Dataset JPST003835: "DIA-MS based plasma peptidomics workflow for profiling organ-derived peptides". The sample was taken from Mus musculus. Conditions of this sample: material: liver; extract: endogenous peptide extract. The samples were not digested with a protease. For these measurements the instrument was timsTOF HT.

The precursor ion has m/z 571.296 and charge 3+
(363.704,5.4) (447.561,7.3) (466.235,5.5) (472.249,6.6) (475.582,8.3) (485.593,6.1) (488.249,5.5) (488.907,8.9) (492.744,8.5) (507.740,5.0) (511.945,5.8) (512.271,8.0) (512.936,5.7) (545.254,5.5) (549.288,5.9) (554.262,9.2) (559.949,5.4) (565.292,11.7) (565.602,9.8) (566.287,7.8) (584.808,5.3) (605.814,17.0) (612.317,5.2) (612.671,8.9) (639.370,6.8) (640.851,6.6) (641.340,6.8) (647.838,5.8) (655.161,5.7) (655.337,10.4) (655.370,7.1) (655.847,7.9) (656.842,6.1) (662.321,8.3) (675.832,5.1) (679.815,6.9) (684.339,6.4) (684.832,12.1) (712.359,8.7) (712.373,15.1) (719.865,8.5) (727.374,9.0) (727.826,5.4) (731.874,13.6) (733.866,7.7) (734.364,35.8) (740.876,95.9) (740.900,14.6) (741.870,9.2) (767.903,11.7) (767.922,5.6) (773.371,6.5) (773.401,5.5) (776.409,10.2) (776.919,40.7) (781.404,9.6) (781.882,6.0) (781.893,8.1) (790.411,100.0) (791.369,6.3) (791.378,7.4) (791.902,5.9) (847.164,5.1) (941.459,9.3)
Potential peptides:
* LPKNWDWRNVNGVN 0.90
Modified residues: none | Cleavages seen: 6 of 13 | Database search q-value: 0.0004 | Protein's organism: Mus musculus
Peaks accounted for: p-H2O^3 565.292 | b9^2 605.814 | b5 639.370 | b10^2 655.337 | b11^2 712.359 | b12-H2O^2 731.874 | b12^2 740.876 | b13-H2O^2 781.404 | b13-NH3^2 781.893 | b13^2 790.411 | y13-NH3^2 791.378 | y8-NH3 941.459